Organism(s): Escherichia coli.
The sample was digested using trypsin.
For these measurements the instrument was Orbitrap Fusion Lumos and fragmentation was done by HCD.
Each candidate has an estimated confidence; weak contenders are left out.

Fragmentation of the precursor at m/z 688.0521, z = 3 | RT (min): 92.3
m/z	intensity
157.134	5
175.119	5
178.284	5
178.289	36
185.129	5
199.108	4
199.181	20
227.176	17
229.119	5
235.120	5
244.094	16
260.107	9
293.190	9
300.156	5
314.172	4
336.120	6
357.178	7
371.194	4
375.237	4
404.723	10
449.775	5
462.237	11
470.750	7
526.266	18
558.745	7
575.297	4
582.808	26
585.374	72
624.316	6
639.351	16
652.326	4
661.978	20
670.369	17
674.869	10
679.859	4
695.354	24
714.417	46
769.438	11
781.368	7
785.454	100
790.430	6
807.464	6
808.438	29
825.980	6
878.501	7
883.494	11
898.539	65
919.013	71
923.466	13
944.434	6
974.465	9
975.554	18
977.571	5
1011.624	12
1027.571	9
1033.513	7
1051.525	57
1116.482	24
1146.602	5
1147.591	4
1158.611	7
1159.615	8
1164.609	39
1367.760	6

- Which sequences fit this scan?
  HPLFEAIDQLLAEPLSIR - 99%

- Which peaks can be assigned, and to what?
  157.134,internal-AI-28
175.119,y1
185.129,internal-AI
199.181,internal-LL-28
227.176,internal-LL
229.119,internal-ID
235.120,b2
244.094,internal-DQ
293.190,y5^2
300.156,internal-AID
314.172,internal-EAI
357.178,internal-IDQ
375.237,y3
404.723,b7^2
449.775,y8^2
462.237,b8^2
526.266,b9^2
582.808,b10^2
585.374,y5
624.316,b5
639.351,b11^2
674.869,b12^2
695.354,b6
714.417,y6
785.454,y7
790.430,b7-18
808.438,b7
898.539,y8
923.466,b8
1011.624,y9
1033.513,b9-18
1051.525,b9
1146.602,b10-18
1147.591,b10-17
1164.609,b10

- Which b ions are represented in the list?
  b2, b5, b6, b7, b8, b9, b10, b11 and b12.

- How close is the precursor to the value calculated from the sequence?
  We calculate m/z 688.0492, so the error is +4.2 ppm.

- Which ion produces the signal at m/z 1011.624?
  That's y9 at m/z 1011.624, in other words the last 9 residues (LLAEPLSIR), charge 1+.